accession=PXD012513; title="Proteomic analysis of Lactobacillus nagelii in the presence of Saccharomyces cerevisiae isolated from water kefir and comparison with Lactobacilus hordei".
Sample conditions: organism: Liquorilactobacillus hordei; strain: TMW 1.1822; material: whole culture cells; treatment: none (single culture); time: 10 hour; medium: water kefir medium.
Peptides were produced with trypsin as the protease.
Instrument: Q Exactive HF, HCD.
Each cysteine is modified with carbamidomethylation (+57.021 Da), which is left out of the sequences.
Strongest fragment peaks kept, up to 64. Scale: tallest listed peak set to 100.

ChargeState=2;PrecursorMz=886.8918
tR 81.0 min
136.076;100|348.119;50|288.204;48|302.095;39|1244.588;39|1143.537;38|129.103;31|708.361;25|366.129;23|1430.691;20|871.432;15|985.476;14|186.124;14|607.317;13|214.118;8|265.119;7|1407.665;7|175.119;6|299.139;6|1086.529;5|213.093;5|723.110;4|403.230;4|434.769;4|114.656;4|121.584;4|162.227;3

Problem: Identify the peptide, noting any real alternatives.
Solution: DSYYTGTNYGTFDLR (confidence 98%)

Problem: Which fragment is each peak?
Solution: 136.08: imm Y, 175.12: y1, 265.12: int YT, 288.20: y2, 348.12: b3-H2O, 366.13: b3, 403.23: y3, 708.36: y6, 871.43: y7, 985.48: y8, 1086.53: y9, 1143.54: y10, 1244.59: y11, 1407.67: y12

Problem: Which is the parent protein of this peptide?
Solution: HD domain-containing protein (BSQ49_02470, A0A3Q8CCE5, Liquorilactobacillus hordei), residues 176 to 190.